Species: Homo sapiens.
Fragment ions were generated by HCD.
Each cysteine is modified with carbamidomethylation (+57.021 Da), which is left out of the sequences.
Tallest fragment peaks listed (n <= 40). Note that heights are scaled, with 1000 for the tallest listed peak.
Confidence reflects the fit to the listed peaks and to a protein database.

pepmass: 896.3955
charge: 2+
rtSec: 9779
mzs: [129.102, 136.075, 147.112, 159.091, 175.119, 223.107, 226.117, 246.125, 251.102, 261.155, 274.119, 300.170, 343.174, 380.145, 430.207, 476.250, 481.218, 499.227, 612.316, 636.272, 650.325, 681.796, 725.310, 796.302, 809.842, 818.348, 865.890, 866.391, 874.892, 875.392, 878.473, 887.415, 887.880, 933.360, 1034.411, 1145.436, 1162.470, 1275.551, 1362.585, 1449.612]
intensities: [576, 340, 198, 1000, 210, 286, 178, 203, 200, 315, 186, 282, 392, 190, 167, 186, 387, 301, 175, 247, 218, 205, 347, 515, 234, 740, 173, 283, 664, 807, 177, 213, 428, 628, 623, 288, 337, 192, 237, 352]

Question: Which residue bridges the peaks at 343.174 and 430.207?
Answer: For a gap of 87.033, the match is serine (S), with residue mass 87.032.

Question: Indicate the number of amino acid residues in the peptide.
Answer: 14 residues.

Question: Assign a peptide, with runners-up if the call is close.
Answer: (+43.01)-LWSSLQTHCCSQNK, firm, 99%

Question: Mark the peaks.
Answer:
129.102 a1
147.112 y1
159.091 immonium W
261.155 y2
274.119 int WS
343.174 b2
430.207 b3
476.250 y4
499.227 b4-H2O
612.316 b5-H2O
636.272 y5
681.796 y11++
725.310 y12++
796.302 y6
809.842 y13-NH3++
818.348 y13++
887.880 p-NH3++
933.360 y7
1034.411 y8
1145.436 y9-NH3
1162.470 y9
1275.551 y10
1362.585 y11
1449.612 y12

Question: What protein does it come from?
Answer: Lysosomal protective protein (CTSA, P10619), residues 232 to 245.

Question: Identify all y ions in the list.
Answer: y1, y2, y4, y5, y6, y7, y8, y9, y10, y11, y12 and y13.

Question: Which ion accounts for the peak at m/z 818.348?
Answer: The peak at m/z 818.348 belongs to y13++, i.e. the last 13 residues (WSSLQTHCCSQNK), charge 2+.

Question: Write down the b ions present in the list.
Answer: b2 and b3.